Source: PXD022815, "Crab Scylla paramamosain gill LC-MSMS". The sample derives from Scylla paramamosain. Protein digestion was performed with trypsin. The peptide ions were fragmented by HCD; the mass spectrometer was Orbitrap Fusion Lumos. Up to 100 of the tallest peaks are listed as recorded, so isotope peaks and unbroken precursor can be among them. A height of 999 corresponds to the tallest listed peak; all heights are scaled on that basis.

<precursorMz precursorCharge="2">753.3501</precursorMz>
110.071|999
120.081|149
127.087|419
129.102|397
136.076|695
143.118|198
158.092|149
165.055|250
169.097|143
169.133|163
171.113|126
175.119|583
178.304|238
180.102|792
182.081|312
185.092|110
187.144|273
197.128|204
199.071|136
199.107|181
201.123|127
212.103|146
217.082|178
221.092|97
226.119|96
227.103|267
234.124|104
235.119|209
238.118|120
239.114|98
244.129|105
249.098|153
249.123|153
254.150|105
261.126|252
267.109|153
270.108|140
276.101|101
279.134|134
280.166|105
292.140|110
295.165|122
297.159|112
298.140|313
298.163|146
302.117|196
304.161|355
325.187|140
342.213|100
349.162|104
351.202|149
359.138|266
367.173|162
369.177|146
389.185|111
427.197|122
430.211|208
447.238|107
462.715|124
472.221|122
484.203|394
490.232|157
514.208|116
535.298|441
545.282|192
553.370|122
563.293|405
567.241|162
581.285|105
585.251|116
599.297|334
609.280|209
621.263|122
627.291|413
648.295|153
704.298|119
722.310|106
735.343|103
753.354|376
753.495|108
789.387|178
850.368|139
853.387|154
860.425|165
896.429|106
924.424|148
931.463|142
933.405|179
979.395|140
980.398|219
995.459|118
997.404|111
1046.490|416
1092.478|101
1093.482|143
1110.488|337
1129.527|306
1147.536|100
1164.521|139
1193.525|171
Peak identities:
m/z 182.081: y1+
m/z 295.165: y2+
m/z 261.126: b2+
m/z 389.185: b3+
m/z 490.232: b4+
m/z 627.291: b5+
m/z 853.387: b7+
m/z 427.197: b7++
m/z 924.424: b8+
m/z 462.715: b8++
m/z 995.459: b9+
m/z 1110.488: b10+
m/z 197.128: b2-CH4SO+
m/z 325.187: b3-CH4SO+
m/z 472.221: b4-H2O+
m/z 563.293: b5-CH4SO+
m/z 609.280: b5-H2O+
m/z 789.387: b7-CH4SO+
m/z 860.425: b8-CH4SO+
m/z 931.463: b9-CH4SO+
m/z 1046.490: b10-CH4SO+
m/z 1092.478: b10-H2O+
m/z 1147.536: b11-CH4SO+
m/z 1193.525: b11-H2O+
m/z 599.297: a5+
m/z 896.429: a8+
m/z 753.354: parent++
m/z 298.140: int(PEA)
m/z 349.162: int(QTH-H2O)
m/z 367.173: int(QTH)
m/z 369.177: int(PEAA)
m/z 484.203: int(PEAAD)
m/z 514.208: int(M[Oxidation]QTH)
m/z 585.251: int(PEAADT)
m/z 110.071: H immonium
m/z 136.076: Y immonium
Rank 1: LM[Oxidation]QTHPEAADTIY (0.99)
Mods: oxidation on M2; Calculated monoisotopic mass: 1504.6868 Da; Precursor error: -0.8 ppm; Backbone bonds with an ion: 10 of 12; Taxon: Scylla paramamosain; Precursor neutral mass: 1504.686 Da; Cleavage: one end was not made by the enzyme